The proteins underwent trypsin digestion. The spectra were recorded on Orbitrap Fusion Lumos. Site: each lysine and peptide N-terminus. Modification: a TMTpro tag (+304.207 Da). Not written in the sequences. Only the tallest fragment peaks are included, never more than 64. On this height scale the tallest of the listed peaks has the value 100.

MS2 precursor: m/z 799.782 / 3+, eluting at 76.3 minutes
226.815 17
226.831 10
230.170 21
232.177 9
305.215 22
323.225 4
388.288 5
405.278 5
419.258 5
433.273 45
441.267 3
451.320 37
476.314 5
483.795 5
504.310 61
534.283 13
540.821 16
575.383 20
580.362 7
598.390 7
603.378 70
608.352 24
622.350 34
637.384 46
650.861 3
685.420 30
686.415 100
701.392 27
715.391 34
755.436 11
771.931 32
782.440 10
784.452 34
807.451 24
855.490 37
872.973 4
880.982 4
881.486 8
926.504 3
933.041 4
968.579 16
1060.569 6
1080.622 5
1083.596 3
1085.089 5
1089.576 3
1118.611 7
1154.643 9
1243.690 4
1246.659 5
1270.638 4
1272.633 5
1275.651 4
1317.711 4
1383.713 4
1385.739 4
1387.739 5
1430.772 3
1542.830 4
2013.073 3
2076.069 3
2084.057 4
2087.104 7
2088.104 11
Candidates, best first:
* NDKNYWLAFGEK - 0.99
Elemental formula: C93[13C]21H172N20[15N]6O29
Theoretical neutral mass: 2396.3310 Da
Residues whose order the peaks leave open: none
Peak labels:
226.815 17 none
226.831 10 none
230.170 21 none
232.177 9 none
305.215 22 tag ion
323.225 4 none
388.288 5 none
405.278 5 none
419.258 5 b1
433.273 45 none
441.267 3 none
451.320 37 y1
476.314 5 none
483.795 5 b3++
504.310 61 none
534.283 13 b2
540.821 16 b4++
575.383 20 none
580.362 7 y2
598.390 7 none
603.378 70 none
608.352 24 none
622.350 34 b5++
637.384 46 y3
650.861 3 none
685.420 30 none
686.415 100 none
701.392 27 none
715.391 34 b6++
755.436 11 none
771.931 32 b7++
782.440 10 none
784.452 34 y4
807.451 24 b8++
855.490 37 y5
872.973 4 none
880.982 4 b9++
881.486 8 b9++ isotope
926.504 3 none
933.041 4 none
968.579 16 y6
1060.569 6 none
1080.622 5 b4
1083.596 3 none
1085.089 5 none
1089.576 3 none
1118.611 7 none
1154.643 9 y7
1243.690 4 b5
1246.659 5 none
1270.638 4 none
1272.633 5 none
1275.651 4 none
1317.711 4 y8
1383.713 4 none
1385.739 4 none
1387.739 5 none
1430.772 3 none
1542.830 4 none
2013.073 3 none
2076.069 3 none
2084.057 4 none
2087.104 7 none
2088.104 11 none